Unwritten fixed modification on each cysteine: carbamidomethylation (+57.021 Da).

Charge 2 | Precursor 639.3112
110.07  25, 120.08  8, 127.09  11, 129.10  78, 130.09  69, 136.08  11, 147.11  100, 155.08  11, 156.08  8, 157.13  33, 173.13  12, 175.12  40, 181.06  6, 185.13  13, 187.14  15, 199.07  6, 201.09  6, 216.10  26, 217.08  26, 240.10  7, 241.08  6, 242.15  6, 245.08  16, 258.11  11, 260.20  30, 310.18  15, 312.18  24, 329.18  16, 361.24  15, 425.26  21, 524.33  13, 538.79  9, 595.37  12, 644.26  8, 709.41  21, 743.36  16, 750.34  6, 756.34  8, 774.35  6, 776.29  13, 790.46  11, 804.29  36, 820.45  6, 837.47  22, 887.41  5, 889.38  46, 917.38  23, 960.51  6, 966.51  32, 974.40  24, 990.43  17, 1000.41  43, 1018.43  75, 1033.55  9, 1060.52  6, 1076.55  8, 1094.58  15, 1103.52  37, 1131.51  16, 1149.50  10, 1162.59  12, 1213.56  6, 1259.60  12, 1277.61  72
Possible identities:
#1 DEQDRCITIK (99%)
Modified residues: only the fixed ones; Chemical formula: C51H88N16O20S; Calculated monoisotopic mass: 1276.6082 Da; Error: -0.2 ppm; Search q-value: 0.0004; Observed mass: 1276.608 Da
Peak labels:
110.07  25 ?, 120.08  8 ?, 127.09  11 ?, 129.10  78 y1-H2O, 130.09  69 y1-NH3, 136.08  11 ?, 147.11  100 y1, 155.08  11 ?, 156.08  8 ?, 157.13  33 ?, 173.13  12 ?, 175.12  40 ?, 181.06  6 ?, 185.13  13 ?, 187.14  15 ?, 199.07  6 ?, 201.09  6 ?, 216.10  26 ?, 217.08  26 a2, 240.10  7 ?, 241.08  6 ?, 242.15  6 ?, 245.08  16 b2, 258.11  11 ?, 260.20  30 y2, 310.18  15 ?, 312.18  24 ?, 329.18  16 ?, 361.24  15 y3, 425.26  21 ?, 524.33  13 ?, 538.79  9 ?, 595.37  12 ?, 644.26  8 b5, 709.41  21 ?, 743.36  16 ?, 750.34  6 ?, 756.34  8 ?, 774.35  6 ?, 776.29  13 a6, 790.46  11 y6, 804.29  36 b6, 820.45  6 ?, 837.47  22 ?, 887.41  5 ?, 889.38  46 a7, 917.38  23 b7, 960.51  6 ?, 966.51  32 ?, 974.40  24 ?, 990.43  17 a8, 1000.41  43 b8-H2O, 1018.43  75 b8, 1033.55  9 y8, 1060.52  6 ?, 1076.55  8 ?, 1094.58  15 ?, 1103.52  37 a9, 1131.51  16 b9, 1149.50  10 ?, 1162.59  12 y9, 1213.56  6 ?, 1259.60  12 ?, 1277.61  72 precursor

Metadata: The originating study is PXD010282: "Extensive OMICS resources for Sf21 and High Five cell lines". Organisms in this study: Spodoptera frugiperda and Trichoplusia ni. Conditions of this sample: strain: Sf21; material: cells; extract: tryptic peptides, high pH reversed-phase prefractionated; method: MaxQuant Andromeda peak list, HCD FTMS. The proteins underwent trypsin digestion. Peaks come from MaxQuant's processed lists, in which most multiply charged fragments are given as 1+.